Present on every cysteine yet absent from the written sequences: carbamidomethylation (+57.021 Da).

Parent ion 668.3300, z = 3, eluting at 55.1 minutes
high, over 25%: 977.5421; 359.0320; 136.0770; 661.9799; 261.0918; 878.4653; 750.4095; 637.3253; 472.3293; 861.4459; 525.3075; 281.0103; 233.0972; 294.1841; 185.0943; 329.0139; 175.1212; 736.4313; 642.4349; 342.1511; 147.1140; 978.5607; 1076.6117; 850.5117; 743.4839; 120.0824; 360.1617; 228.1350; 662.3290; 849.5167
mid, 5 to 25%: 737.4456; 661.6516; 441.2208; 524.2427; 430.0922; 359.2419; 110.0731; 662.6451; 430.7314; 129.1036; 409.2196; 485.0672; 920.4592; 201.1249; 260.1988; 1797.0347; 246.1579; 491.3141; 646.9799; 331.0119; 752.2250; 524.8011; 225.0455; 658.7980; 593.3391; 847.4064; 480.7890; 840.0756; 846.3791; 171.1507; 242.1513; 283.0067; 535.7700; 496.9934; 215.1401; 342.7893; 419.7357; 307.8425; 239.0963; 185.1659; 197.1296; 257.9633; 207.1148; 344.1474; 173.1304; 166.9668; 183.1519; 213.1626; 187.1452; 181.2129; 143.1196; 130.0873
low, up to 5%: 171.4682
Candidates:
- [Acetyl]-PSDPNKDMVVQLIDDFK (prob. 0.85)
- PSDPNK[Acetyl]DMVVQLIDDFK (prob. 0.05)
The doubt is over which residue is modified.
Modifications: acetylation on the N-terminus
Elemental formula: C88H139N21O30S
Precursor error: -1.8 ppm
From protein: SRSF protein kinase 2 (SRPK2, P78362)
Location: 137-153
Neutral mass: 2001.968 Da
Ion assignments (best match): y(1) = 147.1140, y(2) = 294.1841, y(4) = 524.2427, y(5) = 637.3253, y(6) = 750.4095, y(7) = 878.4653, y(8) = 977.5421, y(9) = 1076.6117, y(1)-H2O = 129.1036, y(1)-NH3 = 130.0873, y(7)-NH3 = 861.4459, y(7)-H2O++ = 430.7314, prec-H2O+++ = 662.3290, int IDD = 344.1474, immonium F = 120.0824

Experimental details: The material is from Homo sapiens. Frag. method: HCD.